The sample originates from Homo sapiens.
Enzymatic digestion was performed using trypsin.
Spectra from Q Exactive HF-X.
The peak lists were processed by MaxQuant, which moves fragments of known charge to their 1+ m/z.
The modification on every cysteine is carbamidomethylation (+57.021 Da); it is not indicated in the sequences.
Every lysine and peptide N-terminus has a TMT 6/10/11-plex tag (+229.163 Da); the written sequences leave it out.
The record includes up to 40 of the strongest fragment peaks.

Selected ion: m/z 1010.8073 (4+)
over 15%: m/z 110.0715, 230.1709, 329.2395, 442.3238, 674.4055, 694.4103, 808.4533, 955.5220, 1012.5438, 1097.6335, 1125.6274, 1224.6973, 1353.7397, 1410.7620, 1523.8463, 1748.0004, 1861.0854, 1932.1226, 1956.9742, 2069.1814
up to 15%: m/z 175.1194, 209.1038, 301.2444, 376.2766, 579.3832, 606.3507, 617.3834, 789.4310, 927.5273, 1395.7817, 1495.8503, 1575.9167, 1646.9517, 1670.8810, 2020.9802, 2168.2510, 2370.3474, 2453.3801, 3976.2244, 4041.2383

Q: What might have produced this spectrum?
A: {"VIHDNFGIVEGLM[Oxidation]TTVHAITATQKTVDGPSGK": "99%"}

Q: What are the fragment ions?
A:
m/z 1012.5438: b7
m/z 674.4055: y5
m/z 1125.6274: b8
m/z 2069.1814: y16
m/z 230.1709: cleaved tag
m/z 1410.7620: b11
m/z 1932.1226: y15
m/z 1097.6335: a8
m/z 1748.0004: y13
m/z 1861.0854: y14
m/z 1224.6973: b9
m/z 329.2395: b1
m/z 110.0715: imm(H)
m/z 808.4533: b5
m/z 1353.7397: b10
m/z 694.4103: b4
m/z 442.3238: b2
m/z 1523.8463: b12
m/z 955.5220: b6
m/z 789.4310: y6
m/z 1646.9517: y12
m/z 927.5273: a6
m/z 209.1038: int HA
m/z 2168.2510: y17
m/z 301.2444: a1
m/z 1495.8503: a12
m/z 1575.9167: y11
m/z 2453.3801: y20-CH4SO
m/z 579.3832: b3
m/z 2370.3474: y19
m/z 617.3834: y4
m/z 1670.8810: b13
m/z 376.2766: y1

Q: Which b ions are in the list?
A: b1, b2, b3, b4, b5, b6, b7, b8, b9, b10, b11, b12 and b13.

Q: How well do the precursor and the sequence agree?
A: theoretical_mz=1010.8078; error=-0.5 ppm.

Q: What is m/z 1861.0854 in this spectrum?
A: The peak at m/z 1861.0854 is y14: the last 14 residues (ITATQKTVDGPSGK), charge 1+.

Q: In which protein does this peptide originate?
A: Glyceraldehyde-3-phosphate dehydrogenase (GAPDH, P04406), residues 163 to 194.